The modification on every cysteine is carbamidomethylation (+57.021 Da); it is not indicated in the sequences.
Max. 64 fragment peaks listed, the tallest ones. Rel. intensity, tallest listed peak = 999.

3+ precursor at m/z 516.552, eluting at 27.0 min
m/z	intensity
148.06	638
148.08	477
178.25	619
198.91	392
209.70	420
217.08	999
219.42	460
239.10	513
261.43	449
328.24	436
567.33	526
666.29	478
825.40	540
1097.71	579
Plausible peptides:
- TDEM[Oxidation]ETEEYKEK (uncertain, 60%)
- anything else (uncertain, 40%)
Measured neutral mass: 1546.634 Da
Marked peaks: 217.08: b2, 825.40: y6, 666.29: y10++

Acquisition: The biological material was derived from Caenorhabditis elegans. Sample details: material: whole body; genotype: wild type; treatment: Pseudomonas lurida MYb11; time: 12 h post L4 (young adult); medium: peptone-free medium plates. Proteolytic enzyme: trypsin. Instrument and fragmentation method: Orbitrap Fusion Lumos, HCD.